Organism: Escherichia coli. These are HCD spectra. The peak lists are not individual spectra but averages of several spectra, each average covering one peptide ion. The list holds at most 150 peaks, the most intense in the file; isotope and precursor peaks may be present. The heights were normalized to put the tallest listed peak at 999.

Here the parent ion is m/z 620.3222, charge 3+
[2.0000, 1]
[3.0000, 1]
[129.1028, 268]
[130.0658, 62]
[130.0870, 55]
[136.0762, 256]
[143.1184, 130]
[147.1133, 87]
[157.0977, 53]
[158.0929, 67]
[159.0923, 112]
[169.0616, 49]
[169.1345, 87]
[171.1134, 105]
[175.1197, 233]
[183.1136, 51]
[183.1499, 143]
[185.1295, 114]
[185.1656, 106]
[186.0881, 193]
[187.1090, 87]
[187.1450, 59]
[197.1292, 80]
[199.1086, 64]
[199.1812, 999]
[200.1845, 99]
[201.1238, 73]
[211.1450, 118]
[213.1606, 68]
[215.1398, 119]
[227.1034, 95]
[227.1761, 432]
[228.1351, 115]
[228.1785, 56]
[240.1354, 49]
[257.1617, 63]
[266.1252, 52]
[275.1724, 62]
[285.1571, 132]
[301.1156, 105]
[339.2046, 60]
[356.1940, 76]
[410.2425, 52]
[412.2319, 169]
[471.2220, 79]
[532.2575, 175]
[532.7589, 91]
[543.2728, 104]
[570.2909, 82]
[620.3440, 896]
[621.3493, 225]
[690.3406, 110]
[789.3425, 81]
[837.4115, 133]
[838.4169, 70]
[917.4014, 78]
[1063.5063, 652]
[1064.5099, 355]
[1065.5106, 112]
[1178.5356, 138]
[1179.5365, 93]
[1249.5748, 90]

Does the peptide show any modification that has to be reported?
No.

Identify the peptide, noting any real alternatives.
LIVGLNADPEFFMHQK
Posterior probability: 99%

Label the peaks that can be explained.
147.1133: y1
275.1724: y2
412.2319: y3
543.2728: y4
690.3406: y5
837.4115: y6
1063.5063: y8
532.2575: y8(2+)
1178.5356: y9
1249.5748: y10
227.1761: b2
129.1028: y1-H2O
130.0870: y1-NH3
257.1617: y2-H2O
199.1812: a2
143.1184: internal GL-CO
157.0977: internal VG
158.0929: internal NA-CO
171.1134: internal GL
185.1656: internal IV-CO
186.0881: internal NA
199.1086: internal PE-CO
213.1606: internal IV
227.1034: internal PE
228.1351: internal LN
266.1252: internal HQ
285.1571: internal GLN
301.1156: internal NAD
356.1940: internal GLNA
789.3425: internal PEFFMH
200.1845: a2 13C
228.1785: b2 13C
532.7589: y8(2+) 13C
838.4169: y6 13C
1064.5099: y8 13C
1065.5106: y8 13C2
1179.5365: y9 13C

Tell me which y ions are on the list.
y1, y2, y3, y4, y5, y6, y8, y9 and y10.